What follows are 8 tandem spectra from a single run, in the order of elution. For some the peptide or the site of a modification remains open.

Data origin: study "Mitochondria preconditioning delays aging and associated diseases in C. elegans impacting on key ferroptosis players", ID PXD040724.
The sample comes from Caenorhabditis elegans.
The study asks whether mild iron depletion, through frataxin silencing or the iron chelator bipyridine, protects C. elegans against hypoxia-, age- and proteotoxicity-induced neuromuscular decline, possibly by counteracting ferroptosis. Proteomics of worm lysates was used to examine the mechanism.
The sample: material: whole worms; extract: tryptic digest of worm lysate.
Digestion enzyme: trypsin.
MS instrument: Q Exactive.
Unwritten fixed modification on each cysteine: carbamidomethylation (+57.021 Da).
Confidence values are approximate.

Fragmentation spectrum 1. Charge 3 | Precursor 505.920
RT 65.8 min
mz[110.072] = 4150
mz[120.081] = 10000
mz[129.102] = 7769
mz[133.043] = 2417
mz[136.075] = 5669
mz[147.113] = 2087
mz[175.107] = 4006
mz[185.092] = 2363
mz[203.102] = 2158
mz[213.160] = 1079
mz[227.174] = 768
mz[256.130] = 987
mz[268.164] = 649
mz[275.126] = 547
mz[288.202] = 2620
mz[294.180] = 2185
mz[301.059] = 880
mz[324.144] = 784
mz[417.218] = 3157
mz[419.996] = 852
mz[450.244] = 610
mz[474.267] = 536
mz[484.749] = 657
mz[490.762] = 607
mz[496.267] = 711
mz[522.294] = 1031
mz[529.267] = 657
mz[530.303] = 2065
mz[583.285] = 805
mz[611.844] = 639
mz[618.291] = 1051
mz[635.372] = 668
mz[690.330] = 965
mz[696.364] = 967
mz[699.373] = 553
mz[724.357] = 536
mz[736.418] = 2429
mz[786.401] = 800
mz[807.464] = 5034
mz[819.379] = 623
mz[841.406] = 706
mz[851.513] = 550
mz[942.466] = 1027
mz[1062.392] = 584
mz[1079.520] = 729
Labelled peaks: 136.075 imm(Y), 417.218 y4, 133.043 imm(C(cam)), 530.303 y5, 696.364 b6, 690.330 y6, 583.285 b5, 819.379 y7
Match: GYKYAIECLNAGR isolated at M+1 - 0.90

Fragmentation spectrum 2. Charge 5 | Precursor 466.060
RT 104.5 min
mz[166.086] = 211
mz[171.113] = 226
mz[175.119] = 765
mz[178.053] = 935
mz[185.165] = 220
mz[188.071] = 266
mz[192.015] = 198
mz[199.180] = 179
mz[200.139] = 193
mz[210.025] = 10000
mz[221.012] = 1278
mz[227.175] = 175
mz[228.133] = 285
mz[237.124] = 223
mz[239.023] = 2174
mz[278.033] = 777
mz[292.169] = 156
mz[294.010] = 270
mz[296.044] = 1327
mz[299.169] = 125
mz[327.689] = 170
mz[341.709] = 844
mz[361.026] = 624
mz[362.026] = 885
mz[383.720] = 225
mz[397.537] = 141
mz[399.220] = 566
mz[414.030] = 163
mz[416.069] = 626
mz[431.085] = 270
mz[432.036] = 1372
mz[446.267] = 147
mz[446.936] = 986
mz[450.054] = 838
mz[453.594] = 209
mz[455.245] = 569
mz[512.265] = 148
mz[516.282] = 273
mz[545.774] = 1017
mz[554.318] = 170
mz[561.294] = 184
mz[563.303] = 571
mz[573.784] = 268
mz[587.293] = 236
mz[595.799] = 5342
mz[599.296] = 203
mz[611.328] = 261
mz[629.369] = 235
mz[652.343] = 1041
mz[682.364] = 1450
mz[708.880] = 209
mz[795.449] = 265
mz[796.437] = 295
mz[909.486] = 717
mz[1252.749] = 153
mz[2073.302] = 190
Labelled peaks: 595.799 y9^2, 682.364 b7, 652.343 y10^2, 341.709 y5^2, 175.119 y1, 909.486 b9, 455.245 b4, 399.220 y6^2, 228.133 internal GVA, 795.449 b8, 611.328 b6, 587.293 y9-17^2, 708.880 y11^2, 512.265 b5, 397.537 y9^3, 299.169 internal AIN
Match: FGHLGVAINLITYEDRHTLR isolated at M+1 - 0.98
Species: Caenorhabditis elegans

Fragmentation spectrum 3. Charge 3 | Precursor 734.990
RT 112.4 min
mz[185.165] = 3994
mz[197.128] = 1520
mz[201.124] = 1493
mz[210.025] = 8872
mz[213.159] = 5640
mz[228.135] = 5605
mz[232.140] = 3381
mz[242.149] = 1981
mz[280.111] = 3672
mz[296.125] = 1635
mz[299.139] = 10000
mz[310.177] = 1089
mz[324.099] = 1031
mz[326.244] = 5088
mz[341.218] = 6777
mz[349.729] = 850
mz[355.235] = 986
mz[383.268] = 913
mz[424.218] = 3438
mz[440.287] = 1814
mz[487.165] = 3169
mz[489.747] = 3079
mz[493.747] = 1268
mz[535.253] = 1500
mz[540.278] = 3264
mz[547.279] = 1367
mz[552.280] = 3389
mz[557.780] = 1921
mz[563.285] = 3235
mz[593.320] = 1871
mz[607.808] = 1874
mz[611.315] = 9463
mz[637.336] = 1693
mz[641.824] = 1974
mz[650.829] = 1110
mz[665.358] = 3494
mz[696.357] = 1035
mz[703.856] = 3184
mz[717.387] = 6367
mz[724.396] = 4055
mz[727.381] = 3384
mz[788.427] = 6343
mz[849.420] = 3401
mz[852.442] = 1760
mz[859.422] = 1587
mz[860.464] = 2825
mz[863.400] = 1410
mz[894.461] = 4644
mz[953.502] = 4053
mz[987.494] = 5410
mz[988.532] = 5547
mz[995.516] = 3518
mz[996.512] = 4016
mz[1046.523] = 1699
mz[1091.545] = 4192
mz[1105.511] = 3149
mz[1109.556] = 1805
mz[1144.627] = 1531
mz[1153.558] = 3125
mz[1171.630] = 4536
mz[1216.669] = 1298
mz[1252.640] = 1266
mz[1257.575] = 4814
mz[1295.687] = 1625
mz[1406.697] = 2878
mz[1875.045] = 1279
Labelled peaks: 299.139 a2, 894.461 y8, 1091.545 y10-18, 996.512 y9 13C, 995.516 y9, 665.358 y5, 424.218 y3, 552.280 y4, 487.165 b3, 489.747 y9-17^2, 1109.556 y10, 535.253 y4-17, 310.177 y2
Match: YYCFEGCLNTGTALQNYK isolated at M+1 - 0.90
Species: Caenorhabditis elegans

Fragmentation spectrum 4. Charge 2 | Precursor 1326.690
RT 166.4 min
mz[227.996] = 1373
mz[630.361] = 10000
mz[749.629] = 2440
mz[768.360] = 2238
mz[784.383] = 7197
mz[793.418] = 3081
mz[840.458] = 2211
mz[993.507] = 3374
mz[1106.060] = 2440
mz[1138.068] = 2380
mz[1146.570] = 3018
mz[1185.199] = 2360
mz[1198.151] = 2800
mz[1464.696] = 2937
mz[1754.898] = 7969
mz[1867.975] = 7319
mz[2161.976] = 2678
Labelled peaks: 630.361 y5, 1754.898 y14, 1867.975 y15, 784.383 b8, 993.507 y8, 793.418 y6
Match: AADLADNLIEIDLYKAEYPSWIK isolated at M+1 - 0.60

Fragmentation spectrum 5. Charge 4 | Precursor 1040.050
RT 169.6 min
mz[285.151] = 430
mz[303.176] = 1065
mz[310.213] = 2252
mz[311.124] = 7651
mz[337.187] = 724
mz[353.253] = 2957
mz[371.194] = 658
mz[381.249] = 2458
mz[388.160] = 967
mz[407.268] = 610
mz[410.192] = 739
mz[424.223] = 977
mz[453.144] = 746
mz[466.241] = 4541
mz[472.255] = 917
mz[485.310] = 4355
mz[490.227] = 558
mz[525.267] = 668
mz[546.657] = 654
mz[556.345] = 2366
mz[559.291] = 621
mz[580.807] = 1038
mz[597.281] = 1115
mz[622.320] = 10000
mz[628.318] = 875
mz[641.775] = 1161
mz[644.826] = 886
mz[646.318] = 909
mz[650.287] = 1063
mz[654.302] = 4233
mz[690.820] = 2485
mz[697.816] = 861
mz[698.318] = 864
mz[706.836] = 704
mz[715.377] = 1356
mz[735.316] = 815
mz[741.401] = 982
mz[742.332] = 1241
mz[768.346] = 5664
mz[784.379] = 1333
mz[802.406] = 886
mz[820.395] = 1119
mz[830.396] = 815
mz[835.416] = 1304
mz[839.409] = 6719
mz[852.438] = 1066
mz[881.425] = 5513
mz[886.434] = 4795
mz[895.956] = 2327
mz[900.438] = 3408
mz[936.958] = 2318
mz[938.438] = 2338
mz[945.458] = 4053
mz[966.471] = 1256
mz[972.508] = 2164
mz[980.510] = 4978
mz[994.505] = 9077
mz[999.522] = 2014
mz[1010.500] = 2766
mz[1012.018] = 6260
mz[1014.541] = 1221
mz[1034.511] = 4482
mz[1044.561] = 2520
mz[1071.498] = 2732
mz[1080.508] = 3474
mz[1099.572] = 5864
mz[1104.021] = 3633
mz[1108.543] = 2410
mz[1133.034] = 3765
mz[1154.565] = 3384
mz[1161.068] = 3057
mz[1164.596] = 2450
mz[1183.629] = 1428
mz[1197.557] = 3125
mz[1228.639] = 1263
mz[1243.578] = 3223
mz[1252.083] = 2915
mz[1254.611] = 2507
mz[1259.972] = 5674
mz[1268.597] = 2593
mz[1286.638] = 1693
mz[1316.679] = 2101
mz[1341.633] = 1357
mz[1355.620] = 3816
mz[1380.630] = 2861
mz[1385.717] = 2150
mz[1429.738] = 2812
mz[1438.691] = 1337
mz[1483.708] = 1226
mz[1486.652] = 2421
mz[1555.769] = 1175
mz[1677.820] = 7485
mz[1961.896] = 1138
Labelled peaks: 622.320 y5, 1677.820 y15, 839.409 y15^2, 980.510 b19^2, 1080.508 y10, 900.438 b9, 1243.578 y11, 353.253 a4, 1380.630 y12, 690.820 y12^2, 381.249 b4, 895.956 y16^2, 936.958 y17-17^2, 310.213 internal IPV, 999.522 y28^3, 1183.629 b23^2, 835.416 y8, 966.471 y9, 852.438 y23^3, 424.223 y3, 830.396 y15-18^2, 525.267 y4, 371.194 internal GVDV, 407.268 internal PIPV
Match: LPGISETAMIFAGVDVTKEPIPVIPTVHYNMGGVPTNYK isolated at M+1 - 0.90
Species: Caenorhabditis elegans

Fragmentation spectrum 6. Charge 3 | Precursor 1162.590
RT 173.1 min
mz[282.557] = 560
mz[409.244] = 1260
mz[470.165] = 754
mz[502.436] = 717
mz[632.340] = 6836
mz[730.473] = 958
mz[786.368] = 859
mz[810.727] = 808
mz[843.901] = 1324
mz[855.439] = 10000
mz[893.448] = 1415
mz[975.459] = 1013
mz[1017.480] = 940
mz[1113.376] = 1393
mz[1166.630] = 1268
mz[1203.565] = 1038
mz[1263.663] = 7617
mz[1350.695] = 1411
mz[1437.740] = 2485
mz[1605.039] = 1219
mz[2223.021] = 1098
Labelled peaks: 855.439 y7, 1263.663 y11, 632.340 y11^2, 1437.740 y13, 893.448 b15^2, 1350.695 y12, 843.901 b14^2, 1166.630 y10, 409.244 internal PPLT
Match: AGQLNWADRPLWYDVYVSSPPLTPPDWNVK isolated at M+1 - 0.60

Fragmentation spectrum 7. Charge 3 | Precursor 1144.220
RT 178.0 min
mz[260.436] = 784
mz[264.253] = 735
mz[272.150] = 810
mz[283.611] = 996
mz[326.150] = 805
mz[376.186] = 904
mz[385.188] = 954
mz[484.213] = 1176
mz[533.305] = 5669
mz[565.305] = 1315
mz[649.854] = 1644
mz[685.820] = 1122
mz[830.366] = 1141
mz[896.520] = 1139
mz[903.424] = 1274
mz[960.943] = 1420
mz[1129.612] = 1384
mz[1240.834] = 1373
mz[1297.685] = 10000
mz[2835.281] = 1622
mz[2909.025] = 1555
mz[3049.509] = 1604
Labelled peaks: 1297.685 y12, 533.305 y5, 1129.612 y10, 565.305 y10^2, 830.366 b16^2, 376.186 internal FLD
Match: N(+0.98)VCTSGFHVENAADGVFLDVPAPWEAIPFAAK - 0.25; else NVCTSGFHVEN(+0.98)AADGVFLDVPAPWEAIPFAAK - 0.20; else NVCTSGFHVENAADGVFLDVPAPWEAIPFAAK isolated at M+1 - 0.15

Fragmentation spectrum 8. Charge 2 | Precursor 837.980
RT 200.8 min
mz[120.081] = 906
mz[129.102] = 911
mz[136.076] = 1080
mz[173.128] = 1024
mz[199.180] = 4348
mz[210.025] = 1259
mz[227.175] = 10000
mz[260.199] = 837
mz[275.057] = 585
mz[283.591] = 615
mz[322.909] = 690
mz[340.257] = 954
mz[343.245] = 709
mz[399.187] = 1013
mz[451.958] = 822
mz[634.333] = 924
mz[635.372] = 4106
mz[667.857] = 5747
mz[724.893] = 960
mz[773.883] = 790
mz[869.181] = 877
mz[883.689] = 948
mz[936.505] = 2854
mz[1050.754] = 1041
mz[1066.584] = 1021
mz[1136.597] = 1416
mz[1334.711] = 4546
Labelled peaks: 227.175 b2, 667.857 y12^2, 1334.711 y12, 199.180 a2, 635.372 y5, 936.505 y8, 1136.597 y10, 399.187 internal PTAE, 340.257 b3, 129.102 y1-18, 120.081 imm(F), 260.199 y2
Match: LLLPTAEGMIDFILK isolated at M+1 - 0.90
Species: Caenorhabditis elegans